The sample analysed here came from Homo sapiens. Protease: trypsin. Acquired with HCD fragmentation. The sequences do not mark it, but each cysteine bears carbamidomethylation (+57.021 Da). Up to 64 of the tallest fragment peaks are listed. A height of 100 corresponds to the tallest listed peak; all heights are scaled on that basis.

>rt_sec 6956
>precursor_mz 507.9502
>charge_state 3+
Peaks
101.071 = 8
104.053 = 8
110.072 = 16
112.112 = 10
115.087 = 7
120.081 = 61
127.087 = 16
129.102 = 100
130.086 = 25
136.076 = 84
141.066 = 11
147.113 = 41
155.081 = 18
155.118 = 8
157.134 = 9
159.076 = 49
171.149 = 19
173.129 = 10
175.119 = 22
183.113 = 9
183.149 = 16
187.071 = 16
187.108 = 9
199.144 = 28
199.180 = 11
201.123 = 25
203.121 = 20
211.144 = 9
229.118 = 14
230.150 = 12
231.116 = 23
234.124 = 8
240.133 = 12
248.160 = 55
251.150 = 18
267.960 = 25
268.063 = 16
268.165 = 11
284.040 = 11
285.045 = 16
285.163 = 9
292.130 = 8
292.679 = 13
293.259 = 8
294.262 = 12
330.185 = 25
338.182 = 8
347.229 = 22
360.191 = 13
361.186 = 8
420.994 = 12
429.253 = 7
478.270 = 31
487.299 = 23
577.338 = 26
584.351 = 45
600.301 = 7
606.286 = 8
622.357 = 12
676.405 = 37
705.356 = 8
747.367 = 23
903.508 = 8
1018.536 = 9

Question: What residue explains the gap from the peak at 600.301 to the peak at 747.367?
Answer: It works out to 147.066, which fits phenylalanine (F) (residue mass 147.068).

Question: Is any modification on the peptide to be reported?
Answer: Nope.

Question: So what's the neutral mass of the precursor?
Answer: 1520.829 Da [(m/z − 1.00728) × 3].

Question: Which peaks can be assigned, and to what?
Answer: 129.102: y1-H2O, 120.081: imm. F, 248.160: y2, 147.113: y1, 676.405: y6, 478.270: y4, 577.338: y5, 130.086: y1-NH3, 201.123: a2, 330.185: int. VVM, 747.367: b6, 347.229: y3, 229.118: b2, 230.150: y2-H2O, 104.053: imm. M, 361.186: int. NFV, 600.301: b5, 429.253: int. VVVM

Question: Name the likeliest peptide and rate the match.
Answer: IDEKNFVVVMVTK (99%)